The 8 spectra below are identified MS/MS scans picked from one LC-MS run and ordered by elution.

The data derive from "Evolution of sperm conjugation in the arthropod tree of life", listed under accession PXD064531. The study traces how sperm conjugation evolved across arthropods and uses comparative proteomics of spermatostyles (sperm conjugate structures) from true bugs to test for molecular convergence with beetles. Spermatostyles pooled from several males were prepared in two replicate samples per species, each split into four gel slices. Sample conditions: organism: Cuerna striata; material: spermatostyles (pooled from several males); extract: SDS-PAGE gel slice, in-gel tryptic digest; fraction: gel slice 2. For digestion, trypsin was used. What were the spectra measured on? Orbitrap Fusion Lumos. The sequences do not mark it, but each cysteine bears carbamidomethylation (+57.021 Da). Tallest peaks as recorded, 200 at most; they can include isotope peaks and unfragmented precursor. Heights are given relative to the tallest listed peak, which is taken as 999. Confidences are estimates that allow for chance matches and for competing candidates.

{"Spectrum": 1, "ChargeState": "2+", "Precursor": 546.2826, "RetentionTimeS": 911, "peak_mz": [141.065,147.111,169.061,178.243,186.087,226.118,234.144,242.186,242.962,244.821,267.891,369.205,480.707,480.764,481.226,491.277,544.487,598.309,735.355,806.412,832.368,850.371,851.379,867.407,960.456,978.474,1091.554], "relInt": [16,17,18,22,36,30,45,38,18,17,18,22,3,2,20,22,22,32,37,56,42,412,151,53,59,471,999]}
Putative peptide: IKDEDKESK - firm, 99%
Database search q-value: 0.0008
Labelled peaks: 147.11 is y_1 | 234.14 is y_2 | 242.19 is b_2 | 481.23 is y_8-NH3²⁺ | 491.28 is y_4 | 735.36 is y_6 | 832.37 is y_7-H2O | 850.37 is y_7 | 851.38 is y_7 13C | 960.46 is y_8-H2O | 978.47 is y_8 | 1091.55 is precursor

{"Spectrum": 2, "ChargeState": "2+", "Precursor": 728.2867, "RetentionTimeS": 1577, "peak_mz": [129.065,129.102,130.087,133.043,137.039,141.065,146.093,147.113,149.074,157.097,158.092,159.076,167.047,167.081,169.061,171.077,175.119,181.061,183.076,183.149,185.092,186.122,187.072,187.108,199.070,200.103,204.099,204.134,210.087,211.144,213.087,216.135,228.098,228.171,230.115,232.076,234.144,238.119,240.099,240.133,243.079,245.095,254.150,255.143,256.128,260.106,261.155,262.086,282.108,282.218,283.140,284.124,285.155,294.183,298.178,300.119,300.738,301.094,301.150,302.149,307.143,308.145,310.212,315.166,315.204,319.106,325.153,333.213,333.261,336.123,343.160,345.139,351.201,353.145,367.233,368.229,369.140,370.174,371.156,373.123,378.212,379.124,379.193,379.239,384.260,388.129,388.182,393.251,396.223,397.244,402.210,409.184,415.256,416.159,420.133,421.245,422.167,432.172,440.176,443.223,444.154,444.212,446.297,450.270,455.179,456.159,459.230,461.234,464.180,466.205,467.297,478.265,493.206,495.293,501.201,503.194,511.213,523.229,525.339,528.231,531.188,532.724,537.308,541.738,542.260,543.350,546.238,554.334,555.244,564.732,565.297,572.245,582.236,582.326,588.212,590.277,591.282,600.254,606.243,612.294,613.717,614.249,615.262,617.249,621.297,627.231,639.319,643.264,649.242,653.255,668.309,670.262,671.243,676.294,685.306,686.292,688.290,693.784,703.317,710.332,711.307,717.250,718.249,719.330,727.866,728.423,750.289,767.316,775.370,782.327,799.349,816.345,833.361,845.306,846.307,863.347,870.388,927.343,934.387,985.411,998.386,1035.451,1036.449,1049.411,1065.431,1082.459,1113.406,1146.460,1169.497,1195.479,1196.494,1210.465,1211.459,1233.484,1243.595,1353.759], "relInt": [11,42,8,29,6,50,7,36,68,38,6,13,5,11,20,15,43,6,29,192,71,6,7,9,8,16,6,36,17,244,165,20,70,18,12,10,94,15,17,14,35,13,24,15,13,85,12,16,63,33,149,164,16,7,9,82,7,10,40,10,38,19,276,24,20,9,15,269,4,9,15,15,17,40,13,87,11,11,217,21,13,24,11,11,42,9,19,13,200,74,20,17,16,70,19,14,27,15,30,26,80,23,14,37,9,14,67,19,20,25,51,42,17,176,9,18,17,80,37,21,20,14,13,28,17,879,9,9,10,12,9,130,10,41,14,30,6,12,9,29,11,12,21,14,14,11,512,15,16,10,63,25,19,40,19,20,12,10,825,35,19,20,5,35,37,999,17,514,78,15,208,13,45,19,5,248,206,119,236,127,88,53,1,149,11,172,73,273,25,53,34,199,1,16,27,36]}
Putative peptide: GTSPDACPM(ox)GGSM(ox)R - good, 90%
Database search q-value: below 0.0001
Labelled peaks: 133.04 is immonium C(cam) | 141.07 is b_2-H2O | 158.09 is y_1-NH3 | 159.08 is b_2 | 175.12 is y_1 | 228.10 is b_3-H2O | 315.17 is a_4 | 325.15 is b_4-H2O | 343.16 is b_4 | 402.21 is y_4-CH4SO | 409.18 is y_3 | 440.18 is b_5-H2O | 459.23 is y_5-CH4SO | 464.18 is y_8²⁺ | 466.21 is y_4 | 511.21 is b_6-H2O | 523.23 is y_5 | 617.25 is y_12-CH4SO²⁺ | 649.24 is y_12²⁺ | 670.26 is y_6 | 671.24 is b_7-H2O | 703.32 is y_7-CH4SO | 750.29 is y_7-NH3 | 767.32 is y_7 | 863.35 is y_8-CH4SO | 927.34 is y_8 | 934.39 is y_9-CH4SO | 998.39 is y_9 | 1049.41 is y_10-CH4SO | 1113.41 is y_10 | 1146.46 is y_11-CH4SO | 1210.47 is y_11 | 1211.46 is y_11 13C

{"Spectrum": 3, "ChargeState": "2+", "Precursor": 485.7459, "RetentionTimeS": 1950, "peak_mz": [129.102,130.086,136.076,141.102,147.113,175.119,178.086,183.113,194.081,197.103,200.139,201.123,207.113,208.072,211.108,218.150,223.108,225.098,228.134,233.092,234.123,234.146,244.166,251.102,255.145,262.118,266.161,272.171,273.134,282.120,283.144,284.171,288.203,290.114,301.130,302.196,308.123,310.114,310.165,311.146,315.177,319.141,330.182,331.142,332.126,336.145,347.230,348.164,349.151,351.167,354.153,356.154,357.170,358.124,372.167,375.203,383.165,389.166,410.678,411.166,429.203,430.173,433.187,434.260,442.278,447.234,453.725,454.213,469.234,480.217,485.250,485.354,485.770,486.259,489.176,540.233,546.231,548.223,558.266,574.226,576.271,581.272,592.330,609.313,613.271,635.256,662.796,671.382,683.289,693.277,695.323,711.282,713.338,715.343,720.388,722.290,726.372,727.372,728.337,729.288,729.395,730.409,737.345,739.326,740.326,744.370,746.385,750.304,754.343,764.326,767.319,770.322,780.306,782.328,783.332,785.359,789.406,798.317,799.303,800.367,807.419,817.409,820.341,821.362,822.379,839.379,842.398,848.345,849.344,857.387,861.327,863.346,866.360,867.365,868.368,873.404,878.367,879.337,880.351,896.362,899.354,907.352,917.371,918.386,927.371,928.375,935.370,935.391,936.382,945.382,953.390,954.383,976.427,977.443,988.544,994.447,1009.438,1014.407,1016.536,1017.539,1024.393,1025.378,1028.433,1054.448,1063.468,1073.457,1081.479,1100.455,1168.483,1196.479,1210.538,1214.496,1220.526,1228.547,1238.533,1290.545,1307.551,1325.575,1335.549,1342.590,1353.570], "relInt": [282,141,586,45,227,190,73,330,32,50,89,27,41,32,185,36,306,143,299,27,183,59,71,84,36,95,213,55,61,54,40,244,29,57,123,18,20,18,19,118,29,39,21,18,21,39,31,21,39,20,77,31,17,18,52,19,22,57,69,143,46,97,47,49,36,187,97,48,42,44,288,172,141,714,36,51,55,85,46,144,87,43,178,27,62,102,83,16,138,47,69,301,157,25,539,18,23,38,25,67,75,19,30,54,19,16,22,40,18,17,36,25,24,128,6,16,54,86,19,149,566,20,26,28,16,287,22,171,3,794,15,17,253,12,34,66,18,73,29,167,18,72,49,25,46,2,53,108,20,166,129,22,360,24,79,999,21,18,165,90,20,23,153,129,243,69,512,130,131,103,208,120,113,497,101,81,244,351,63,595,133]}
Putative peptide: YSGAGTSLSK - firm, 99%
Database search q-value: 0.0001
Labelled peaks: 129.10 is y_1-H2O | 130.09 is y_1-NH3 | 136.08 is immonium Y | 147.11 is y_1 | 223.11 is a_2 | 233.09 is b_2-H2O | 234.15 is y_2 | 251.10 is b_2 | 290.11 is b_3-H2O | 308.12 is b_3 | 347.23 is y_3 | 434.26 is y_4 | 592.33 is y_6 | 720.39 is y_8 | 737.35 is b_8 | 789.41 is y_9-H2O | 807.42 is y_9
Likely also present: LNFSHGSHEYHK/3 at m/z 485.90, with 228.13 is b_2 | 284.17 is y_2 | 375.20 is b_3 | 447.23 is y_3 | 713.34 is y_5 | 800.37 is y_6 | 857.39 is y_7 | 994.45 is y_8 | 1081.48 is y_9 | 1228.55 is y_10 | 1342.59 is y_11

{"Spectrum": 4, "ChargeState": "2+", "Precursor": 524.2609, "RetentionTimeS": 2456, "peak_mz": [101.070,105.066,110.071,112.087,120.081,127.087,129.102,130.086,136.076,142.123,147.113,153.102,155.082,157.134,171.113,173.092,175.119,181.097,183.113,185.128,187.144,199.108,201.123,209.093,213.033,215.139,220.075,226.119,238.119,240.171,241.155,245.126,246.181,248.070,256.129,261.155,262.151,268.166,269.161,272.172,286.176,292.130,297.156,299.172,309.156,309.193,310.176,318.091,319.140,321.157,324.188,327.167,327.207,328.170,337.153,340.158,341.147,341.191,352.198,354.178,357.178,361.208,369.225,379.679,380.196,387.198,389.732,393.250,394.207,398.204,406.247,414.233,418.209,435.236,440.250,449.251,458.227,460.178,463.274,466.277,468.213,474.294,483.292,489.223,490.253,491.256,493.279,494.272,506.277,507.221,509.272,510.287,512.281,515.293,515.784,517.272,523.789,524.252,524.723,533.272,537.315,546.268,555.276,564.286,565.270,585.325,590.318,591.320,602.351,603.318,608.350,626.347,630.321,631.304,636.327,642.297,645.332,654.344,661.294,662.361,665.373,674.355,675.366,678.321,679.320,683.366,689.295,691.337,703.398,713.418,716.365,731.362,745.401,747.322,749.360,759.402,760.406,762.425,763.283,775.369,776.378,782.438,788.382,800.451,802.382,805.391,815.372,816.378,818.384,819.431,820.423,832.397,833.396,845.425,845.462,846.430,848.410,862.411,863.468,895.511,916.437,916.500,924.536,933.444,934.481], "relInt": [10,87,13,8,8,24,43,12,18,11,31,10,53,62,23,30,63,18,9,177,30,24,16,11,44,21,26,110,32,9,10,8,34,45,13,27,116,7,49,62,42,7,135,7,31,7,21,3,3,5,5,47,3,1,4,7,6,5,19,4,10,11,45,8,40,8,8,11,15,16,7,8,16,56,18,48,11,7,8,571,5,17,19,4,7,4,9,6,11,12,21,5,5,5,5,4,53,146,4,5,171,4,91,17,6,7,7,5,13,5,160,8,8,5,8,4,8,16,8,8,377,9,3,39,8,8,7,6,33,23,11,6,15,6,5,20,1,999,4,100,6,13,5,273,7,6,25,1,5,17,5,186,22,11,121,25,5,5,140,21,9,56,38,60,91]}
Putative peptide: SCPTQLDVK - good, 90%
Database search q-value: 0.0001
Labelled peaks: 101.07 is immonium Q | 129.10 is y_1-H2O | 130.09 is y_1-NH3 | 147.11 is y_1 | 220.08 is a_2 | 246.18 is y_2 | 248.07 is b_2 | 361.21 is y_3 | 474.29 is y_4 | 585.33 is y_5-NH3 | 602.35 is y_5 | 703.40 is y_6 | 782.44 is y_7-H2O | 800.45 is y_7

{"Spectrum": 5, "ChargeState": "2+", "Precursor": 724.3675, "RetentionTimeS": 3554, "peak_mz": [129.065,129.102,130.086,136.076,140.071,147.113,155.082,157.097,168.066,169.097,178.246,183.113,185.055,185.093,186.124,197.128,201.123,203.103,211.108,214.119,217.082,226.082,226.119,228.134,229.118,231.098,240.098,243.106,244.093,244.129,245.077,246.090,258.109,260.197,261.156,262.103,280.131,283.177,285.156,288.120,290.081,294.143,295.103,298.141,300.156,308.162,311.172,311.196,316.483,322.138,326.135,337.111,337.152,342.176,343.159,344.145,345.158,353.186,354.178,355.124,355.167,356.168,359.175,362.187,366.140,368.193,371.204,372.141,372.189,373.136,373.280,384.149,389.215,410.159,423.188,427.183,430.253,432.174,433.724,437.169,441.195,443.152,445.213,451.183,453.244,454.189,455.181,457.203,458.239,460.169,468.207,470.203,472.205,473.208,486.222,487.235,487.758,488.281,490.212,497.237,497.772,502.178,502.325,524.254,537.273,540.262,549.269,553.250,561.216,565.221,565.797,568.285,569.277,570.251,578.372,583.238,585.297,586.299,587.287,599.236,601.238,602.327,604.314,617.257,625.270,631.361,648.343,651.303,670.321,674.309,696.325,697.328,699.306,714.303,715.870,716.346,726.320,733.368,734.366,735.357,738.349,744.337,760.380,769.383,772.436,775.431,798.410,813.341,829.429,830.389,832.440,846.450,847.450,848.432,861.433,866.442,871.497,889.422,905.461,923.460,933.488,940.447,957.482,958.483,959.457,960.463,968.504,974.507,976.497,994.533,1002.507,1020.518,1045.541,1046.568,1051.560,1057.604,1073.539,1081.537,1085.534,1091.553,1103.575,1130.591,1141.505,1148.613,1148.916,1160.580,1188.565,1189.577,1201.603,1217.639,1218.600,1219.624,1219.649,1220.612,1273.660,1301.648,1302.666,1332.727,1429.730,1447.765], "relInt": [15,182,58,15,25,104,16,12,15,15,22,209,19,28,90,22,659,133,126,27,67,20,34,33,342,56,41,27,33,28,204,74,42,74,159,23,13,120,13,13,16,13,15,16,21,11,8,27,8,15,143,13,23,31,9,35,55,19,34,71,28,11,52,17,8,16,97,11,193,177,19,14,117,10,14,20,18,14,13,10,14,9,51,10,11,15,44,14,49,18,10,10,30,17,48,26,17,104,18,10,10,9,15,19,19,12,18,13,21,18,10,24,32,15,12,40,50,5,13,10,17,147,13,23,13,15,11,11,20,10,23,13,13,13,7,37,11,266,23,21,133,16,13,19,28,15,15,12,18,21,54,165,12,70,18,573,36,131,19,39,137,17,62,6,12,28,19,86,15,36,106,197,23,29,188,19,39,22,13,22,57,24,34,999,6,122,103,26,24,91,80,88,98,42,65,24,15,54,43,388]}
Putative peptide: TEGGGLTSNEEILK - good, 90%
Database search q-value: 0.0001
Labelled peaks: 129.10 is y_1-H2O | 130.09 is y_1-NH3 | 147.11 is y_1 | 203.10 is a_2 | 231.10 is b_2 | 260.20 is y_2 | 288.12 is b_3 | 373.28 is y_3 | 384.15 is b_5-H2O | 458.24 is y_8-H2O²⁺ | 497.24 is b_6-H2O | 502.33 is y_4 | 631.36 is y_5 | 832.44 is y_7 | 933.49 is y_8 | 1046.57 is y_9 | 1217.64 is y_12
Likely also present: EVDEQIMNVQNK/2 at m/z 723.85, with 229.12 is b_2 | 261.16 is y_2 | 344.15 is b_3 | 389.22 is y_3 | 488.28 is y_4 | 602.33 is y_5 | 733.37 is y_6 | 846.45 is y_7 | 974.51 is y_8

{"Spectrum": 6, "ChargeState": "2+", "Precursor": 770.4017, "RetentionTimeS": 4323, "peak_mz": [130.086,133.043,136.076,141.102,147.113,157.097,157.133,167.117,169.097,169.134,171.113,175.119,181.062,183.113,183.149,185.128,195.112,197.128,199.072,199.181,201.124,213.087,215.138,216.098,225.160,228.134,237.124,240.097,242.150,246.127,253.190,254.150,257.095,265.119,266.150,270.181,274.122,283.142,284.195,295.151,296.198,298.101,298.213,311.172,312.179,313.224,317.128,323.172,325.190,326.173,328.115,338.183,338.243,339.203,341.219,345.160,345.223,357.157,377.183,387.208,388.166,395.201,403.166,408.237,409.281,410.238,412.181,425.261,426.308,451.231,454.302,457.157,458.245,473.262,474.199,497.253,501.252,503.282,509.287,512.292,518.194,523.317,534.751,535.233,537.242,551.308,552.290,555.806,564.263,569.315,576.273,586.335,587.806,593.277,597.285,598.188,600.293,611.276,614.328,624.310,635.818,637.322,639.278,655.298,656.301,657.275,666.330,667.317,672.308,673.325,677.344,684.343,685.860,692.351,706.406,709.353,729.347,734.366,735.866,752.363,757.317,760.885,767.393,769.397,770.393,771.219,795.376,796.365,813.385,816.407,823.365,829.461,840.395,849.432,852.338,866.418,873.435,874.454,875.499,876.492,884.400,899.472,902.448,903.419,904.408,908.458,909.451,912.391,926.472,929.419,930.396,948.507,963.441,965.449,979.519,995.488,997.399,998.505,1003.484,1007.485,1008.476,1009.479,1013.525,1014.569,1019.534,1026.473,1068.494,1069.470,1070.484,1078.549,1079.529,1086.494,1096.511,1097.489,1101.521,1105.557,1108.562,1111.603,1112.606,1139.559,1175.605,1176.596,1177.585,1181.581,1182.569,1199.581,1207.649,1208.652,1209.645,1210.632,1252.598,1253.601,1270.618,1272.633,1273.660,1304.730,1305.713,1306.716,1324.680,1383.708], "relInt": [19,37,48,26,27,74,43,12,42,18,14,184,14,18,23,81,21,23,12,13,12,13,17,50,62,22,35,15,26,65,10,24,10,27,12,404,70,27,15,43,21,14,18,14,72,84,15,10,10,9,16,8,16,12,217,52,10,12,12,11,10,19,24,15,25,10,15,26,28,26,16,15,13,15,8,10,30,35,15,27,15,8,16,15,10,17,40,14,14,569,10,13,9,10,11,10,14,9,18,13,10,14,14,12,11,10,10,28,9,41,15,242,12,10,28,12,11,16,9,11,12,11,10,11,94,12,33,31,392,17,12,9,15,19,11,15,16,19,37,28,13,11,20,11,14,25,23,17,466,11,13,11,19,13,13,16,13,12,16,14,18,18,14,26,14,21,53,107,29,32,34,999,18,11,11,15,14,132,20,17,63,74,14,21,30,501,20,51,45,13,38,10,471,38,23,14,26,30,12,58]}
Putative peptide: GVIALCLEDGSIHR - firm, 99%
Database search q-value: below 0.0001
Labelled peaks: 133.04 is immonium C(cam) | 157.10 is b_2 | 157.13 is int. IA-CO | 175.12 is y_1 | 183.11 is int. SI-H2O | 185.13 is int. IA | 201.12 is int. SI | 246.13 is int. LC-CO | 270.18 is b_3 | 274.12 is int. LC | 284.20 is int. VIA | 295.15 is y_2-NH3 | 298.21 is int. IAL | 312.18 is y_2 | 313.22 is a_4 | 338.18 is int. SIH | 341.22 is b_4 | 345.16 is int. ALC | 387.21 is int. LCL | 395.20 is int. GSIH | 403.17 is int. CLE | 408.24 is y_3-NH3 | 425.26 is y_3 | 426.31 is a_5 | 454.30 is b_5 | 458.25 is int. IALC | 512.29 is y_4 | 518.19 is int. CLED | 534.75 is y_9-H2O²⁺ | 551.31 is y_5-H2O | 552.29 is y_5-NH3 | 569.32 is y_5 | 586.34 is a_6 | 600.29 is y_10²⁺ | 614.33 is b_6 | 635.82 is y_11²⁺ | 666.33 is y_6-H2O | 667.32 is y_6-NH3 | 684.34 is y_6 | 692.35 is y_12²⁺ | 795.38 is y_7-H2O | 796.37 is y_7-NH3 | 813.39 is y_7 | 908.46 is y_8-H2O | 926.47 is y_8 | 1068.49 is y_9-H2O | 1069.47 is y_9-NH3 | 1086.49 is y_9 | 1181.58 is y_10-H2O | 1182.57 is y_10-NH3 | 1199.58 is y_10 | 1252.60 is y_11-H2O | 1253.60 is y_11-H2O 13C | 1270.62 is y_11 | 1383.71 is y_12

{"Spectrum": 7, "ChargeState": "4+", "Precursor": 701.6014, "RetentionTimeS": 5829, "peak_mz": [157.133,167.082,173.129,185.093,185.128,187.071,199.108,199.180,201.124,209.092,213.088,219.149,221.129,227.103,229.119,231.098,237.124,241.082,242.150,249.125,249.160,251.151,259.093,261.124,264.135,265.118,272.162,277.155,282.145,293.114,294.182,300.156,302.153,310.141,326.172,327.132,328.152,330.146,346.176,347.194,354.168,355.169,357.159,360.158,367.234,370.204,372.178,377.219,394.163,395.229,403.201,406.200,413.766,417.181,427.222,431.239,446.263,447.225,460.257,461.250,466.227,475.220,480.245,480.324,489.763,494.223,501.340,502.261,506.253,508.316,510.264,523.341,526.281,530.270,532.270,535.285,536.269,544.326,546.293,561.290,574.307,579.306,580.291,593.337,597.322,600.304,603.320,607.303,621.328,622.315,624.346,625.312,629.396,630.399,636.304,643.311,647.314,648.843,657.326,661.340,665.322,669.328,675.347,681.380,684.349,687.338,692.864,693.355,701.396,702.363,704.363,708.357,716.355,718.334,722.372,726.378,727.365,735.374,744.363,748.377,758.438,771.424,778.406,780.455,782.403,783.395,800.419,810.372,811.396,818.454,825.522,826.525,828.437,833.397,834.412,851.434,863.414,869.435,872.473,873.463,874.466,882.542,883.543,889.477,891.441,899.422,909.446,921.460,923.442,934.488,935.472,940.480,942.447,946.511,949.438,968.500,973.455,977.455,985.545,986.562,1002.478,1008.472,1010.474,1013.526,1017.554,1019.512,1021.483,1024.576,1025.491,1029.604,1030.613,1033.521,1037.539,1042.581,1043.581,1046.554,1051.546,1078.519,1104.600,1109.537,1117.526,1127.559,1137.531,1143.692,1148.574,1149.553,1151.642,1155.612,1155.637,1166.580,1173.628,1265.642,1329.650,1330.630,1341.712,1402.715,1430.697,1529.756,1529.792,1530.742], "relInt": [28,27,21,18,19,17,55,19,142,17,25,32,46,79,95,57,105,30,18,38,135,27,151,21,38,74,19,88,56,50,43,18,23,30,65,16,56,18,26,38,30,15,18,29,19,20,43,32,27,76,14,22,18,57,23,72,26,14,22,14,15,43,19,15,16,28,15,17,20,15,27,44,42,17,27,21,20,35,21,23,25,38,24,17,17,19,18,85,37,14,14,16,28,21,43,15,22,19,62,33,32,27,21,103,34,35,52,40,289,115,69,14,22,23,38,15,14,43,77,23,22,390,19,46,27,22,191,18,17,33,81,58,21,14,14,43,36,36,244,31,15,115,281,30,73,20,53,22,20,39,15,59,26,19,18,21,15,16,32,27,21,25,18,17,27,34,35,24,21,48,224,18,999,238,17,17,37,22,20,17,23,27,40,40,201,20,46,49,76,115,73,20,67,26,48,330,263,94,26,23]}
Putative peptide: IYEPPSLPETFVTYEPCVHLHFK - firm, 99%
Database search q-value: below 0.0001
Labelled peaks: 249.16 is a_2 | 264.14 is int. PPS-H2O | 277.16 is b_2 | 282.15 is int. PPS | 294.18 is y_2 | 310.14 is int. PET-H2O | 328.15 is int. PET | 357.16 is int. PCV | 394.16 is int. TYE | 395.23 is int. PPSL | 406.20 is b_3 | 427.22 is int. SLPE | 431.24 is y_3 | 475.22 is int. PETF | 494.22 is int. PCVH | 544.33 is y_4 | 600.30 is b_5 | 607.30 is int. PCVHL | 621.33 is int. PPSLPE | 636.30 is y_15³⁺ | 665.32 is y_10²⁺ | 669.33 is b_6-H2O | 681.38 is y_5 | 687.34 is b_6 | 735.37 is y_18³⁺ | 744.36 is int. PCVHLH | 780.46 is y_6 | 782.40 is b_7-H2O | 800.42 is b_7 | 923.44 is y_7-NH3 | 940.48 is y_7 | 1002.48 is y_16²⁺ | 1037.54 is y_8 | 1109.54 is b_10-H2O | 1127.56 is b_10 | 1148.57 is y_9-H2O | 1149.55 is y_9-NH3 | 1166.58 is y_9 | 1329.65 is y_10 | 1430.70 is y_11 | 1529.76 is y_12
Likely also present: EEIFGPVQQILK/2 at m/z 700.89, with 259.09 is b_2 | 372.18 is b_3 | 501.34 is y_4 | 629.40 is y_5 | 825.52 is y_7 | 882.54 is y_8

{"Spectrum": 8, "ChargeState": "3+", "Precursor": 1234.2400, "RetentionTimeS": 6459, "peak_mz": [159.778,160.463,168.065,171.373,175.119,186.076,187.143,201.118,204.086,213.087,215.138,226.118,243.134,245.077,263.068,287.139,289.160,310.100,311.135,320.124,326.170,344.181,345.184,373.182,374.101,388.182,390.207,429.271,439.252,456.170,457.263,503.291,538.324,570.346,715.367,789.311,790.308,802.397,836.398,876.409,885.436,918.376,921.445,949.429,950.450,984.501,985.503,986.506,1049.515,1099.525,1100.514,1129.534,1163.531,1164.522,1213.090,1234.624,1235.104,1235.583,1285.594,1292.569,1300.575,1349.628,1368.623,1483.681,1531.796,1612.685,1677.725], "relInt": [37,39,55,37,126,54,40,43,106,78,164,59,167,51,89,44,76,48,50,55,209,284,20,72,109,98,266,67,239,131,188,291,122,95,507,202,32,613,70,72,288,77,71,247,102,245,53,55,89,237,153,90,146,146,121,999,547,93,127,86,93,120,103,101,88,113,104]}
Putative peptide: IETIIVKPDAGDFADEFVEDM(ox)WDVM(ox)SPDITNR - good, 90%
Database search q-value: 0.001
Labelled peaks: 175.12 is y_1 | 213.09 is int. PD | 215.14 is a_2 | 243.13 is b_2 | 245.08 is int. DE | 263.07 is int. DM(ox) | 289.16 is y_2 | 320.12 is int. GDF | 326.17 is b_3-H2O | 344.18 is b_3 | 345.18 is b_3 13C | 373.18 is y_3-NH3 | 390.21 is y_3 | 429.27 is a_4 | 439.25 is b_4-H2O | 456.17 is int. PDAGD | 457.26 is b_4 | 503.29 is y_4 | 570.35 is b_5 | 715.37 is y_6 | 802.40 is y_7 | 885.44 is y_8-CH4SO | 949.43 is y_8 | 984.50 is y_9-CH4SO | 985.50 is y_9-CH4SO 13C | 986.51 is y_9-CH4SO 13C2 | 1099.53 is y_10-CH4SO | 1163.53 is y_10 | 1349.63 is y_11